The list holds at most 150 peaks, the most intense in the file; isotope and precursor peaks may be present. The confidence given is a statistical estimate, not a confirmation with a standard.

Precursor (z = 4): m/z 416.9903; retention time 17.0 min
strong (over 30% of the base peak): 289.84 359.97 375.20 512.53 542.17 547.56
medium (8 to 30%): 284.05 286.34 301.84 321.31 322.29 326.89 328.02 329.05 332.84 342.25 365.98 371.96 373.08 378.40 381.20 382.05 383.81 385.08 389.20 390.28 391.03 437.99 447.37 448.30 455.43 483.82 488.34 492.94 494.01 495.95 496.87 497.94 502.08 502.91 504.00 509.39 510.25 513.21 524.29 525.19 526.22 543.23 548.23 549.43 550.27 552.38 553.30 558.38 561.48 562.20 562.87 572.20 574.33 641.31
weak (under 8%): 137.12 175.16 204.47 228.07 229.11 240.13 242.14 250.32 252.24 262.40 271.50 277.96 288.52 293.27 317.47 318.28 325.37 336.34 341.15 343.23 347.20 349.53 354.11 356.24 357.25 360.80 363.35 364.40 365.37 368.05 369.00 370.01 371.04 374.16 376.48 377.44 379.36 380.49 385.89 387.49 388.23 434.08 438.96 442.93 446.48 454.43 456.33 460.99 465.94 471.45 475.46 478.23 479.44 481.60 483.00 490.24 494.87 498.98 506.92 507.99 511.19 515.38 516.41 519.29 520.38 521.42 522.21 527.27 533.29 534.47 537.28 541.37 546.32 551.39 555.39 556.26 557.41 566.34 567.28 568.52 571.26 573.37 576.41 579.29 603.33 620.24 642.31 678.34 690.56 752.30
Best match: R[Label:13C(6)15N(4)]R[Label:13C(6)15N(4)]K[Label:13C(6)15N(2)]PDTIEVQQMK[Label:13C(6)15N(2)] (90%)
Precursor mass error: +2.6 ppm; Share of listed intensity explained: 18%; Measured neutral mass: 1663.932 Da
Matched peaks:
512.53 → b8^2+
542.17 → y4
375.20 → b9^3+
448.30 → b7^2+
543.23 → y4 iso1
641.31 → y5
524.29 → y4-H2O
550.27 → y9^2+
286.34 → y2
492.94 → y8^2+
566.34 → b4
642.31 → y5 iso1

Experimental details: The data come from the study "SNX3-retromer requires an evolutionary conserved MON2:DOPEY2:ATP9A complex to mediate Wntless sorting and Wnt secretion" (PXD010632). Sample source (organism): Homo sapiens. SILAC-labelled (light/medium/heavy) RPE-1 cells lysed in NP40 buffer; GFP nanotrap immunoisolation; pooled beads eluted in LDS buffer; SDS-PAGE separation; LC-MS/MS on LTQ Orbitrap Velos. Sample conditions: strain: RPE-1; material: cell lysate; extract: GFP nanotrap immunoprecipitation; silac channels: GFP (light), GFP-SNX3 (medium), GFP-SNX12 (heavy). enzyme=trypsin. These are CID spectra acquired on LTQ Orbitrap Velos. Fragment m/z values are accurate only to about 0.5.